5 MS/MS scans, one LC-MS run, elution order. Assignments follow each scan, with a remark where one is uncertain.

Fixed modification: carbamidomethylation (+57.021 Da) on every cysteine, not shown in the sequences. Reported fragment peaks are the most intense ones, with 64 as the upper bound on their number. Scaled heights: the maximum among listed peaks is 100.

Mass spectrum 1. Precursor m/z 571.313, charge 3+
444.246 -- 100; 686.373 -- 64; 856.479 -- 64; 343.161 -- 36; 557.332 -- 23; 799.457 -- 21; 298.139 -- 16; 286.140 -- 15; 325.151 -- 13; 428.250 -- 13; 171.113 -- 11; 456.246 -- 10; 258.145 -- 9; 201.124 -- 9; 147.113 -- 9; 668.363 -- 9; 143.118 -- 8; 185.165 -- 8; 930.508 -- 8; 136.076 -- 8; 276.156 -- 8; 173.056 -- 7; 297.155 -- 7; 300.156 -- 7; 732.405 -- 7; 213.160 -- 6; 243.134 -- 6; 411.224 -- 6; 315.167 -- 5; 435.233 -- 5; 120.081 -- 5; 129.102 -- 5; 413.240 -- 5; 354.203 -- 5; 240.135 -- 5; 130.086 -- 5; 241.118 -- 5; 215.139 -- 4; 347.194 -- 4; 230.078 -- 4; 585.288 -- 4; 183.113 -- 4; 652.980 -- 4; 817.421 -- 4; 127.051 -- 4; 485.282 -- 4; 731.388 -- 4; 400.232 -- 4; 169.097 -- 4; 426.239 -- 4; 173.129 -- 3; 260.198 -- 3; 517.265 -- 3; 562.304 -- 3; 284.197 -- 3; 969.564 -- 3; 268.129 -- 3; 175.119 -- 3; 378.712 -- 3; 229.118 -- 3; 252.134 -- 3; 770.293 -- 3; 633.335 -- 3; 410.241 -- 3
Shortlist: none found

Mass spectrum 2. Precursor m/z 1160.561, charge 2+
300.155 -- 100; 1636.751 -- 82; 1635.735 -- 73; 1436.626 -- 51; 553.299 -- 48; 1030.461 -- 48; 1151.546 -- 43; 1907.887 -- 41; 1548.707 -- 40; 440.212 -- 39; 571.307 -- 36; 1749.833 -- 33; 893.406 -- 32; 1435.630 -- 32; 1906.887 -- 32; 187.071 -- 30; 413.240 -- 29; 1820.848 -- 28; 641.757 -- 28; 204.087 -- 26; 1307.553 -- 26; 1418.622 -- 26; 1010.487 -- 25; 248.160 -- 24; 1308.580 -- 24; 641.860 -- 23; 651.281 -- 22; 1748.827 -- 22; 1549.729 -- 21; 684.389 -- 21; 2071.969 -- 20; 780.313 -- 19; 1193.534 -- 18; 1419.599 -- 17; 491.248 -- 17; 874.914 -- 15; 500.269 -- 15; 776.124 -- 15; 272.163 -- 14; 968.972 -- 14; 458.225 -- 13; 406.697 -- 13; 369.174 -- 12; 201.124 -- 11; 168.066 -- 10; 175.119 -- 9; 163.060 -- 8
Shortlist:
* DALLSALSIQNYHLECNETK via the M+1 peak [90%]
Protein match: Spectrin beta chain, non-erythrocytic 1 (Sptbn1, Q62261)
Protein positions: 949-968
Explained peaks:
187.071  b2
201.124  int LS
248.160  y2
272.163  a3
300.155  b3
413.240  b4
491.248  y4
500.269  b5
553.299  b6-H2O
571.307  b6
651.281  y5
684.389  b7
780.313  y6
874.914  y14++
893.406  y7
1010.487  y17++
1030.461  y8
1151.546  p-NH3++
1193.534  y9
1307.553  y10
1435.630  y11
1436.626  y11 isotope
1548.707  y12
1635.735  y13
1636.751  y13 isotope
1748.827  y14
1749.833  y14 isotope
1906.887  y16
1907.887  y16 isotope
2071.969  b18

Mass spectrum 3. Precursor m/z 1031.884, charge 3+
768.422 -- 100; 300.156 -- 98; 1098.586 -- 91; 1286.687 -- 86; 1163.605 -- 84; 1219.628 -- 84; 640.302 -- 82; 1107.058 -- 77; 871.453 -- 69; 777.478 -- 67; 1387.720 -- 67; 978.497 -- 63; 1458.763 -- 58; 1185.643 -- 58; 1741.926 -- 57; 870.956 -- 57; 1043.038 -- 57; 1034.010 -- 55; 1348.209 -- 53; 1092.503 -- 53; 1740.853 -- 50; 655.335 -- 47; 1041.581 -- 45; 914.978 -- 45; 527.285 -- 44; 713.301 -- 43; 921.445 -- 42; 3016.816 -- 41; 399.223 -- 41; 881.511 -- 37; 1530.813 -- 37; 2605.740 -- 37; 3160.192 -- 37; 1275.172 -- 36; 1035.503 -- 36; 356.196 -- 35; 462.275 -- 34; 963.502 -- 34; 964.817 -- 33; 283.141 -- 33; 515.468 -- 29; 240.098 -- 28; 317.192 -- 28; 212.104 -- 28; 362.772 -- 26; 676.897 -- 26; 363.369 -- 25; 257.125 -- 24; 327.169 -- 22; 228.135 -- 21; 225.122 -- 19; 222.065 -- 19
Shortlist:
* ADIVQQLLQQ(deam)GASPNAATTSGYTPLHLAAR [60%]
* ADIVQQLLQ(deam)QGASPNAATTSGYTPLHLAAR [15%]
* ADIVQQLLQQGASPN(deam)AATTSGYTPLHLAAR [15%]
* ADIVQQLLQQGASPNAATTSGYTPLHLAAR via the M+1 peak [10%]
Protein match: Ankyrin-3 (Ank3, G5E8K5)
Protein positions: 495-524
Explained peaks (best match):
212.104  int PN
228.135  int VQ
257.125  int QQ
283.141  int PNA
300.156  b3
317.192  y3
356.196  int VQQ
399.223  b4
527.285  b5
655.335  b6
768.422  b7
777.478  y7
870.956  y17++
871.453  y17++ isotope
881.511  b8
978.497  y20++
1034.010  y21-H2O++
1041.581  y9
1043.038  y21++
1098.586  y10
1107.058  y22++
1163.605  y23++
1185.643  y11
1275.172  y25-H2O++
1286.687  y12
1348.209  y26++
1387.720  y13
1458.763  y14

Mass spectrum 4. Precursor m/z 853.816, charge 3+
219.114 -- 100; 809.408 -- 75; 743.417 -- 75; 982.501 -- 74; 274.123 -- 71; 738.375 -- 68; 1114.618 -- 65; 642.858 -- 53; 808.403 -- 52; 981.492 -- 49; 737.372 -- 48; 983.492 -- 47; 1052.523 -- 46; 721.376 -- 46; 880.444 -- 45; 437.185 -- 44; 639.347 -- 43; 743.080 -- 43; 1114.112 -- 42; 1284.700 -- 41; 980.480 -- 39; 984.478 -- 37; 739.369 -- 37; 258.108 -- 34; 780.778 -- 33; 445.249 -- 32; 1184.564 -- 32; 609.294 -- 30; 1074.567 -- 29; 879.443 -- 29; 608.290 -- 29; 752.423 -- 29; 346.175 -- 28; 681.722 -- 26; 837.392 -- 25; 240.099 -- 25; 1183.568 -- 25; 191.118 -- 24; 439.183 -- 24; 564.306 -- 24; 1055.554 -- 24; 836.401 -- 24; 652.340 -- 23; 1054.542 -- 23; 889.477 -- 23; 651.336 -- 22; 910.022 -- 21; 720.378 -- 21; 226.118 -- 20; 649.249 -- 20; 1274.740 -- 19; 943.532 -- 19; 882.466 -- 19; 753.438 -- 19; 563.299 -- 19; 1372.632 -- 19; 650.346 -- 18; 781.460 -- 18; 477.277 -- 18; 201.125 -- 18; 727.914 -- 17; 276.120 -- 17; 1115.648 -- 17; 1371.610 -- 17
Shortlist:
* FALPSPQHILGLPIGQHIYLSTR via the M+1 peak [65%]
* FALPSPQ(deam)HILGLPIGQHIYLSTR [20%]
* something else [15%]
The 1 Da shift has two readings: isotope or deamidation.
Protein match: NADH-cytochrome b5 reductase 3 (Cyb5r3, Q9DCN2)
Protein positions: 62-84
Explained peaks (best match):
191.118  a2
219.114  b2
346.175  y3-NH3
445.249  y7++
639.347  y5
642.858  y11++
727.914  y13++
743.080  y20+++
743.417  y20+++ isotope
752.423  y6
780.778  y21+++
889.477  y7
1074.567  y9
1114.112  y20++
1114.618  y20++ isotope
1274.740  b12
1284.700  y11

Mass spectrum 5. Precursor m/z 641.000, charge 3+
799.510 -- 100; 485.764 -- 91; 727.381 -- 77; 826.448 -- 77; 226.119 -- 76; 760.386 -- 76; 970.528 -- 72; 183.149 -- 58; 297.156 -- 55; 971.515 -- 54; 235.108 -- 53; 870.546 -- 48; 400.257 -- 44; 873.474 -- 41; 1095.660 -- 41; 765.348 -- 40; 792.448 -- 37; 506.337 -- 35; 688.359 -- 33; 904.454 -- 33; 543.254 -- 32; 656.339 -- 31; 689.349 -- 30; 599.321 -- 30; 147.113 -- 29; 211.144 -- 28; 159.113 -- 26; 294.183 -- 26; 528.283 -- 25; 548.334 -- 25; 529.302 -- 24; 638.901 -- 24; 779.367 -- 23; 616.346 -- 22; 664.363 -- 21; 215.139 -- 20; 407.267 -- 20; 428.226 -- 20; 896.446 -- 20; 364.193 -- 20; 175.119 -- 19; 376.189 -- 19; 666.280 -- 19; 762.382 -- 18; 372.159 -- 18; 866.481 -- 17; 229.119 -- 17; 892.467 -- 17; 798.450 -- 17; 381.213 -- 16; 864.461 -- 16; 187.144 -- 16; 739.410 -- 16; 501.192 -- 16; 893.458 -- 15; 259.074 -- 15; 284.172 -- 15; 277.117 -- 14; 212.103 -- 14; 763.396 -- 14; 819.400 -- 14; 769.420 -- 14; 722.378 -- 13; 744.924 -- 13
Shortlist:
* LGLDFPNLPYLIDGSHK and a sodium ion in place of a proton (+21.982 Da), position not fixed by the fragments [40%]
* something else [60%]
Explained peaks:
147.113  y1
284.172  y2
428.226  y4
543.254  y5
656.339  y6
769.420  y7
779.367  b7
819.400  y14++
904.454  y16++

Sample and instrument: Taxon: Mus musculus. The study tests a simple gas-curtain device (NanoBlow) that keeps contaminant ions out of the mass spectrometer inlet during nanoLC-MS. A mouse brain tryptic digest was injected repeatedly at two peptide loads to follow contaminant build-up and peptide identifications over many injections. The sample: material: brain tryptic digest; dose: 100 ng peptide injected. The proteins were cleaved with trypsin. Spectra were acquired by HCD fragmentation; the instrument was Q Exactive.